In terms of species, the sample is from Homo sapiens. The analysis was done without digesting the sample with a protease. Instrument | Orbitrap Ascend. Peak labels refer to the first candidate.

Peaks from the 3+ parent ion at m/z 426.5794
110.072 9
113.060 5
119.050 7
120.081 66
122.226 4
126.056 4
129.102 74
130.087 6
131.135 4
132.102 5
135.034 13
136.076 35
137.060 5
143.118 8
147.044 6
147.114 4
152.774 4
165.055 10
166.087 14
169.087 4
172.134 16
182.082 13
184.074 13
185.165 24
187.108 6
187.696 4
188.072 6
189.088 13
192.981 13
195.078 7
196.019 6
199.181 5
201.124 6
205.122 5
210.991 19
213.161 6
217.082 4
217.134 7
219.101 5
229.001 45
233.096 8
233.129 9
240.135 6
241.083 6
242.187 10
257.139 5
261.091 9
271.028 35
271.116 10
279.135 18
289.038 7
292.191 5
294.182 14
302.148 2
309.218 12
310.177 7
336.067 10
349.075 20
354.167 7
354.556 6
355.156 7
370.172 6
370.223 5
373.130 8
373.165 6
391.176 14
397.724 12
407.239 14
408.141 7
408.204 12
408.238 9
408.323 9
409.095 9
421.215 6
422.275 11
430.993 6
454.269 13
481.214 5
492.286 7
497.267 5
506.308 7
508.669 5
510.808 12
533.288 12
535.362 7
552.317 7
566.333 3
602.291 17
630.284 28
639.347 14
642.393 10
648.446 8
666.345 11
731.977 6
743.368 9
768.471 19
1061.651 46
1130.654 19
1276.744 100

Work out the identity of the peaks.
166.087 [y1]; 294.182 [y2]; 422.275 [y3]; 535.362 [y4]; 648.446 [y5]; 1061.651 [y9]; 354.556 [y9^3+]; 217.082 [b2]; 630.284 [b6]; 743.368 [b7]; 189.088 [a2]; 602.291 [a6]; 120.081 [imm(F)]

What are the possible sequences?
SEDRAALLKKF
Certainty: high
Close rivals: none found